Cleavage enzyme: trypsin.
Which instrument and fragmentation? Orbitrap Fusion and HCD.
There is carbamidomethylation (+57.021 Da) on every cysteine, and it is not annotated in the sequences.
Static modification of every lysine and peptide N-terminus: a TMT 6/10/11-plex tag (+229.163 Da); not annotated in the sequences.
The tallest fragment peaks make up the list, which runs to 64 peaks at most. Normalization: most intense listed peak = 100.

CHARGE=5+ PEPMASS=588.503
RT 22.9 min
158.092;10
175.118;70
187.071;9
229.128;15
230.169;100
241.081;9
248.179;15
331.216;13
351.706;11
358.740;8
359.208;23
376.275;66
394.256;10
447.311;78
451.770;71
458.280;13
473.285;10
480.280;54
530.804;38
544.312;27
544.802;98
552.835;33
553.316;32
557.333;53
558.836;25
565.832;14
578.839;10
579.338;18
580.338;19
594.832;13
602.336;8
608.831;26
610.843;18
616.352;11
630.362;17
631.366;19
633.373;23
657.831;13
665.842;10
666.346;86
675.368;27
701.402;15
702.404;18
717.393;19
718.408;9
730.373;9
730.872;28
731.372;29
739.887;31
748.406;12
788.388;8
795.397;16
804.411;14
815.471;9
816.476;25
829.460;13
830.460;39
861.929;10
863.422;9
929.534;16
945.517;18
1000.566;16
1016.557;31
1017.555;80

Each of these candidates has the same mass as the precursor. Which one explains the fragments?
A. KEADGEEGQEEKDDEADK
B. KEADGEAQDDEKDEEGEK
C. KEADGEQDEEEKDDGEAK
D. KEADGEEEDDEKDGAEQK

C, that is, KEADGEQDEEEKDDGEAK. Count of matched b and y ions: 6 for A, 6 for B, 20 for C and 8 for D.

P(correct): 99%
What each peak is: 376.275 is y1 +K, 447.311 is y2 +A, 633.373 is y4 +GE, 748.406 is y5 +D, 863.422 is y6 +D, 610.843 is y7 2+ +K, 675.368 is y8 2+ +E, 739.887 is y9 2+ +E, 804.411 is y10 2+ +E, 861.929 is y11 2+ +D, 358.740 is b2 2+ +KE, 394.256 is b3 2+ +A, 451.770 is b4 2+ +D, 480.280 is b5 2+ +G, 544.802 is b6 2+ +E, 608.831 is b7 2+ +Q, 666.346 is b8 2+ +D, 730.872 is b9 2+ +E, 795.397 is b10 2+ +E, 788.388 is b15 3+, 616.352 is y4-NH3, 731.372 is y5-NH3, 602.336 is y7-NH3 2+, 657.831 is b8-NH3 2+, 187.071 is internal-AD, 230.169 is cleaved tag